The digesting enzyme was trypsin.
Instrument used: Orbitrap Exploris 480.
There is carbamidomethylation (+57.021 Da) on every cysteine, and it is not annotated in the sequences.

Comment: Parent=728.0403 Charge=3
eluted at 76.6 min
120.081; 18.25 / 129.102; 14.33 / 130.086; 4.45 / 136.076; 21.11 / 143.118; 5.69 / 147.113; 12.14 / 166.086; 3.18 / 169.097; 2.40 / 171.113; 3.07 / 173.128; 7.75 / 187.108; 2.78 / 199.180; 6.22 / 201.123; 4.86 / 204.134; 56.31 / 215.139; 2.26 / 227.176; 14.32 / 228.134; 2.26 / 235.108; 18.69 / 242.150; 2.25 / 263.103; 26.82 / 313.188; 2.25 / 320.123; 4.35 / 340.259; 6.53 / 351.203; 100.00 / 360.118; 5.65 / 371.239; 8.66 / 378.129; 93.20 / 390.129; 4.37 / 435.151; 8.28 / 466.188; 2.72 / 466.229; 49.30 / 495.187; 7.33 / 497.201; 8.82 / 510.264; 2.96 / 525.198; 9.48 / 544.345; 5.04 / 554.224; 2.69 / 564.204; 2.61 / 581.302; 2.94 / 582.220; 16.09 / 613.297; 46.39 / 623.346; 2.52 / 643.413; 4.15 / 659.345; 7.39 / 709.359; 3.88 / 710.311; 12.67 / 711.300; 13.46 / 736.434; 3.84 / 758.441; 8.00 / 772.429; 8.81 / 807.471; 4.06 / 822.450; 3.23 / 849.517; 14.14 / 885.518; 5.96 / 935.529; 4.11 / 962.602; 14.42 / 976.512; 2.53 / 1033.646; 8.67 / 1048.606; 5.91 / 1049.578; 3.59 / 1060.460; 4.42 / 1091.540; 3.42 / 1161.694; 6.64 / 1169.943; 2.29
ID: SIVGSLLEEYDSMDVAAAALK
Confidence in the match: 90%
PTMs: none | Monoisotopic mass: 2181.0875 Da | Stretches of unproven order: S1-I2, V3-Y10, S12-M13, A16-L20
Peak assignments:
147.113 → y1
544.345 → y6
643.413 → y7
758.441 → y8
976.512 → y10
1091.540 → y11
201.123 → b2
129.102 → y1-H2O
130.086 → y1-NH3
173.128 → a2
136.076 → imm. Y